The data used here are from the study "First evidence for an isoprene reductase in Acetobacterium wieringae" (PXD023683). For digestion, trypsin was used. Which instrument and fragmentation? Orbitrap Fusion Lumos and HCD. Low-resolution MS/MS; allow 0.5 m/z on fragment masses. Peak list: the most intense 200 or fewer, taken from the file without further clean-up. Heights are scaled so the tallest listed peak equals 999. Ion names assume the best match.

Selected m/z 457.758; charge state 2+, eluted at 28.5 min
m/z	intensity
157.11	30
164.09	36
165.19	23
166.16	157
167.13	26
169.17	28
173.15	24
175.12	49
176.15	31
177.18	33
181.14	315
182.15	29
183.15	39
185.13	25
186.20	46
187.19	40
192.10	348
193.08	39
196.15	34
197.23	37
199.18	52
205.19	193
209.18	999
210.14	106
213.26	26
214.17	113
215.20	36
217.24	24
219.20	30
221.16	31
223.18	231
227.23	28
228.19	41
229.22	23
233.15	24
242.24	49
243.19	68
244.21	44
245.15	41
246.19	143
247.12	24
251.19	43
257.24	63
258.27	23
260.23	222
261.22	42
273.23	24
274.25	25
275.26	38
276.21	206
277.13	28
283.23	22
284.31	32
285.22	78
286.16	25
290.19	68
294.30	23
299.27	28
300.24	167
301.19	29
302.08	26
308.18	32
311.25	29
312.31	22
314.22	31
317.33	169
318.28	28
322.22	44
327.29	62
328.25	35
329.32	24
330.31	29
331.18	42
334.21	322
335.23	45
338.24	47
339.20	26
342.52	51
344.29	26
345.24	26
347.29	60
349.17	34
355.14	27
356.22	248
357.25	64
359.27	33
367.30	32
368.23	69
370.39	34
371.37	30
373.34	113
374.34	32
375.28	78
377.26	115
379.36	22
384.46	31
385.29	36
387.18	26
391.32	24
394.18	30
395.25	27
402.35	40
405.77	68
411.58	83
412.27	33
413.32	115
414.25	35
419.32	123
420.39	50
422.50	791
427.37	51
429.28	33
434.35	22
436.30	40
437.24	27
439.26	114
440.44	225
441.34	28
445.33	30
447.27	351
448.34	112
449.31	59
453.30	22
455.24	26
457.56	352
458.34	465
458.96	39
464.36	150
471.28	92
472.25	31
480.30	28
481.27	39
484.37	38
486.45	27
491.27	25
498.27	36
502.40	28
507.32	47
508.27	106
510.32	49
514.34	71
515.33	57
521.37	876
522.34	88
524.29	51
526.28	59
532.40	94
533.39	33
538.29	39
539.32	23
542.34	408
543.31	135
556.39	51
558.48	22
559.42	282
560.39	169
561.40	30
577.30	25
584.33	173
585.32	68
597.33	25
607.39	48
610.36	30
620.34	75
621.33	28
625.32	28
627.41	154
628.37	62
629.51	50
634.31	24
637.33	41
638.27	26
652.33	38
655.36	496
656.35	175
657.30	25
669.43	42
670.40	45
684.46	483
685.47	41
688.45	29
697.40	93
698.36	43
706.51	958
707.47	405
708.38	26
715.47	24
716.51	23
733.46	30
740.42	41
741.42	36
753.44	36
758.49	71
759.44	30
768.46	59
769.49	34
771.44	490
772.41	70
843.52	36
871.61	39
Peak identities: 260.23 (y2); 373.34 (y3); 502.40 (y4); 559.42 (y5); 706.51 (y6); 843.52 (y7); 422.50 (y7^2); 209.18 (b2); 356.22 (b3); 413.32 (b4); 542.34 (b5); 655.36 (b6); 768.46 (b7); 338.24 (b3-H2O); 181.14 (a2); 627.41 (a6); 357.25 (b3+i); 374.34 (y3+i); 414.25 (b4+i); 543.31 (b5+i); 656.35 (b6+i); 707.47 (y6+i); 769.49 (b7+i)
Top hit: AHFGELIK - 99%
Modifications: none
Chemical formula: C43H67N11O11
Monoisotopic mass: 913.5022 Da
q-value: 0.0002
Neutral mass: 913.501 Da